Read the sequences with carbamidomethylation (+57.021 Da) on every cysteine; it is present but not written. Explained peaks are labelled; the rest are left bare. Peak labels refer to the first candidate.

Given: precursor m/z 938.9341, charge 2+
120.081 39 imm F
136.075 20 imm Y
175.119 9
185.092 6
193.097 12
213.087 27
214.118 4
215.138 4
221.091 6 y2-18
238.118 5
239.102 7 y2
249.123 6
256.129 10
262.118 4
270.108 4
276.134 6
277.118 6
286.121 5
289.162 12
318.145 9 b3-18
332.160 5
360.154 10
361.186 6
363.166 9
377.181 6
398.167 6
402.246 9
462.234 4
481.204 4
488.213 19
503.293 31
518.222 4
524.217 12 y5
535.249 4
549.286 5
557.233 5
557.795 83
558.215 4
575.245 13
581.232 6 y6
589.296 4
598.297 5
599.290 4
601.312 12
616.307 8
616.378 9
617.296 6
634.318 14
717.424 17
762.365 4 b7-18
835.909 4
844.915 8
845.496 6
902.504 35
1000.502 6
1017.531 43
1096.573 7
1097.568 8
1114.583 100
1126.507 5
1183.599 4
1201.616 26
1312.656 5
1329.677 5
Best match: FSTLETTLTQSSGPMGYG
ID confidence: 0.60
Neutral mass: 1875.854 Da

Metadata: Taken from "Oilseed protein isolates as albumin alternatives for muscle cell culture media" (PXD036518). Experimental condition: organism: Brassica napus; material: rapeseed protein isolate; extract: alkaline extraction, acid precipitation, soluble at pH 7.2, ultrafiltration 3 kDa. Enzyme: trypsin. Fragmentation was carried out by HCD, with Orbitrap Exploris 480 as the instrument.